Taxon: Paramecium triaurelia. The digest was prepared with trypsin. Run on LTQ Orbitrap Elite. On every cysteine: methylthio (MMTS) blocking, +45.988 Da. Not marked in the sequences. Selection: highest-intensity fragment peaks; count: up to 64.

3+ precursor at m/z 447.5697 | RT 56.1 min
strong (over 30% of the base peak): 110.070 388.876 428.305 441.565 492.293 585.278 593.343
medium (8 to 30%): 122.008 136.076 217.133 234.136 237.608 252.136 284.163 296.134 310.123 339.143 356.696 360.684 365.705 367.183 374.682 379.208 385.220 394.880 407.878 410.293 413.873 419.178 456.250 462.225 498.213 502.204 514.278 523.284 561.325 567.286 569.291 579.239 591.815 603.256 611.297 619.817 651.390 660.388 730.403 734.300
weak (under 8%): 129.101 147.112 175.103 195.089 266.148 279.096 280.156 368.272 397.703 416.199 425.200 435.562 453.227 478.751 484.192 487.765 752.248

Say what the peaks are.
- 110.070: imm(H)
- 296.134: b3+
- 356.696: y6-H2O++
- 365.705: y6++
- 374.682: b7++
- 379.208: y3+
- 394.880: y10+++
- 416.199: b8-H2O++
- 425.200: b8++
- 441.565: precursor-H2O+++
- 453.227: HAML internal
- 487.765: y8++
- 492.293: y4+
- 498.213: b5+
- 514.278: y9-H2O++
- 523.284: y9++
- 591.815: y10++
- 593.343: y5+
- 611.297: b6+
- 730.403: y6+

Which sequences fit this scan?
TGHAMLHTLFGR (confident)